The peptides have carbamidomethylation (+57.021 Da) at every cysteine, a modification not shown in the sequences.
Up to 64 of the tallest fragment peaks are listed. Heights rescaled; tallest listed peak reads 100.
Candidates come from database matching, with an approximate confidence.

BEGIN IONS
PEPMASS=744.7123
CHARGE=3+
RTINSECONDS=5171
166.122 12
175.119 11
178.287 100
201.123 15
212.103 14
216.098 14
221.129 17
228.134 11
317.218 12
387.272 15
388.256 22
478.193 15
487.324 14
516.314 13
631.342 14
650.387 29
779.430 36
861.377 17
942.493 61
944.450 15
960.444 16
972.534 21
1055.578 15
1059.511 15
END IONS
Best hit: SQSNLGITFNDLYEYVAGLK
Reliability: fairly confident, 90%
Calculated mass: 2231.1110 Da; Error: +1.8 ppm; Intensity explained: 44%; Cleavages seen: 8 of 19; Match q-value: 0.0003; Organism: Escherichia coli; Measured neutral mass: 2231.115 Da; Order taken from the database: S1-Q2, S3-D11, G18-K20
Assigned peaks: y3 = 317.218; y4 = 388.256; y5 = 487.324; y6 = 650.387; y7 = 779.430; y8 = 942.493; y9 = 1055.578; b2 = 216.098; internal-VAG = 228.134; internal-TFND = 478.193

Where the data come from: Species sampled: Escherichia coli. Experimental condition: run type: fraction series; strain: K12; material: affinity pull-down eluate from cell lysate; genotype: SPA-tagged yacL; treatment: anti-FLAG pull-down, bait YacL; extract: sulfo-SDA crosslinked tryptic peptides, peptide size exclusion fraction; fraction: SEC fraction 08. Proteins were digested with trypsin. What were the spectra measured on? Orbitrap Fusion Lumos.